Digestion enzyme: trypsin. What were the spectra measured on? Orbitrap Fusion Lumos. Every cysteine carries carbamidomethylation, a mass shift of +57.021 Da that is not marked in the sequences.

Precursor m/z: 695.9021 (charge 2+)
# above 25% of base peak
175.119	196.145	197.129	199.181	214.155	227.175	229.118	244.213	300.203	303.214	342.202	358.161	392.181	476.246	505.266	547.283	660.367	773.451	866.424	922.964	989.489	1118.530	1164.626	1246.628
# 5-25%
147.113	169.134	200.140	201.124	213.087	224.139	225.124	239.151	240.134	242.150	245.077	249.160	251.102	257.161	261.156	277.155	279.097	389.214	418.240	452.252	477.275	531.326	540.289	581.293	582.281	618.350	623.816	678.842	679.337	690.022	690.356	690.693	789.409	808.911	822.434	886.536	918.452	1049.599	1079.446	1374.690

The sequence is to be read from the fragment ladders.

In neutral form, the 2+ precursor at m/z 695.9021 has a mass of 1389.790 Da.

The y series goes from the C-terminus, and its starting value is water plus a proton (19.018):
y1 147.113: +128.095 = K
y2 261.156: +114.043 = N
y3 389.214: +128.058 = Q
y4 476.246: +87.032 = S
y5 547.283: +71.037 = A
y6 660.367: +113.084 = L/I
y7 773.451: +113.084 = L/I
y8 886.536: +113.085 = L/I
y9 1049.599: +163.063 = Y
y10 1164.626: +115.027 = D
The whole peptide (MH+) lies 226.17 above the last y ion, matching possibly L/I + L/I

Here is the b series, read from the N-terminus and starting from a proton (1.007):
b2 227.175: +226.168 = possibly L/I + L/I
b3 342.202: +115.027 = D
b4 505.266: +163.064 = Y
b5 618.350: +113.084 = L/I

Sequence with mass gaps: <226.168>DYLLLASQNK. L stands for leucine or isoleucine, which have the same mass.

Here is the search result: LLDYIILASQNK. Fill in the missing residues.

226.168 Da is LL, whose residues add up to 226.168.
Peptide mass: 1389.787 Da (calculated).

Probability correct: 99%
Explained peaks:
199.181: a2
773.451: y7
660.367: y6
342.202: b3
547.283: y5
227.175: b2
1164.626: y10
392.181: int(LDY)
505.266: b4
476.246: y4
886.536: y8
261.156: y2
1049.599: y9
477.275: a4
618.350: b5
147.113: y1
389.214: y3